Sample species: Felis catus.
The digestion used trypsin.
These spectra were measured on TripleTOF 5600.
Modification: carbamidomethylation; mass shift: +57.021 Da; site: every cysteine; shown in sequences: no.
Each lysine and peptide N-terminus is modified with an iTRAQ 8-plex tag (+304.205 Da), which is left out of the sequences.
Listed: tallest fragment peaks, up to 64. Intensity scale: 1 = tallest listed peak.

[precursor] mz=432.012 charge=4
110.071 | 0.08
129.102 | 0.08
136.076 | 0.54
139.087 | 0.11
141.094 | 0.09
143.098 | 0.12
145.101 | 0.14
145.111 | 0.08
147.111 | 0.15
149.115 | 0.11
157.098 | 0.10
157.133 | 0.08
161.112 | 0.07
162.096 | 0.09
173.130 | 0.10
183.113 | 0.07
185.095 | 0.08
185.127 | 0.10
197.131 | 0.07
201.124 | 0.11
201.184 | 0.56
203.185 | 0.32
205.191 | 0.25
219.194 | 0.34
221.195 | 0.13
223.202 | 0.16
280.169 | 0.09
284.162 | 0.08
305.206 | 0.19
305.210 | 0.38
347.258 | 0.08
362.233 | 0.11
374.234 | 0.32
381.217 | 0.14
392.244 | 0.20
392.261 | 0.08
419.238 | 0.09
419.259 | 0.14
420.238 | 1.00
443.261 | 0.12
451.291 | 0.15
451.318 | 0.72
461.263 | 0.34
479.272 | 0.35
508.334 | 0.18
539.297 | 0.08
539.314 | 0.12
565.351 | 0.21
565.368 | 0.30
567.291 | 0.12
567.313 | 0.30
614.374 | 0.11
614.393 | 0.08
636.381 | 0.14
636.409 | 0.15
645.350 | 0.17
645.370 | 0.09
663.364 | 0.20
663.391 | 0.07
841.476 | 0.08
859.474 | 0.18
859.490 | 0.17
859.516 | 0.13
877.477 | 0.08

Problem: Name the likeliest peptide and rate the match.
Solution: {"SSPSLTVLAGGK": "99%"}

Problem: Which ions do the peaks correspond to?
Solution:
ion	m/z
intact tag	305.210
b1	392.244
y1	451.318
b2-H2O	461.263
b2	479.272
y2	508.334
y3	565.368
y4	636.409
b4-H2O	645.350
b4	663.364
b6-H2O	859.490
b6	877.477

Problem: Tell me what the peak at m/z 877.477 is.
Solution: m/z 877.477, ion b6, the first 6 residues (SSPSLT), charge 1+.

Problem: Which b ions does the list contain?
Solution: b1, b2, b4 and b6.

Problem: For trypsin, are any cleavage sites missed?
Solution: No missed cleavages.